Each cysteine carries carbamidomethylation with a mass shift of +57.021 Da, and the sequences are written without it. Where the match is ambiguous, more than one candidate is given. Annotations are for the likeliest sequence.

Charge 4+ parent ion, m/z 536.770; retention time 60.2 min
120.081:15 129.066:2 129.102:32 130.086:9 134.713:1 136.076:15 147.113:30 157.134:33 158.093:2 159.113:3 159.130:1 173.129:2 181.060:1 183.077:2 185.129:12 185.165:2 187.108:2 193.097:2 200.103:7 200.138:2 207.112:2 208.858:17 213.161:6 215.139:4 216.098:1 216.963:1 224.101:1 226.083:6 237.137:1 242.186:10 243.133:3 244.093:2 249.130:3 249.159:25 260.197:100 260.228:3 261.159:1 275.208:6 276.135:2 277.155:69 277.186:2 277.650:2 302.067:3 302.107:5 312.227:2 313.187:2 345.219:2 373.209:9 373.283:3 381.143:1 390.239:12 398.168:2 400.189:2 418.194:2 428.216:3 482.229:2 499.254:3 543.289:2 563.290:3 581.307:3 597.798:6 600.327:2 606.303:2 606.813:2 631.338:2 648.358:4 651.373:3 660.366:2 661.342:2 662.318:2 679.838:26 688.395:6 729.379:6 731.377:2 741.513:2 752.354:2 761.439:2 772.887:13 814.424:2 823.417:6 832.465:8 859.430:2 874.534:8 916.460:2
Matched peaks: 147.11: y1, 275.21: y2, 606.30: y10^2, 679.84: y11^2, 729.38: y12^2, 772.89: y13^2, 823.42: y14^2, 185.13: b2, 428.22: b4, 499.25: b5, 129.10: y1-H2O, 130.09: y1-NH3, 814.42: y7-H2O, 597.80: y10-NH3^2, 482.23: b5-NH3, 157.13: a2, 120.08: imm F
Sequence: ALENATSVFQNHDEELAKK (0.99)
PTMs: none
Formula: C92H146N26O33
Bond coverage: 9 of 18
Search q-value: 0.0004
Protein match: Phosphate-specific transport system accessory protein PhoU (BSQ49_08555, A0A3Q8CMB7)
Organism: Liquorilactobacillus hordei
Residues the ladder does not order: A1-L2, E3-N4, Q10-A17

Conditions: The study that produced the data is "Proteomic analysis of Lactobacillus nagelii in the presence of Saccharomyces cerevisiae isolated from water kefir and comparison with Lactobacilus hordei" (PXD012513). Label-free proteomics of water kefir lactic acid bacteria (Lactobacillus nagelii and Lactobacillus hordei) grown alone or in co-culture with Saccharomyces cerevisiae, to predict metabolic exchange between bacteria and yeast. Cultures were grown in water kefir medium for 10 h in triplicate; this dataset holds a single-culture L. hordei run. Enzyme: trypsin. Fragmentation by HCD; spectra measured on Q Exactive HF.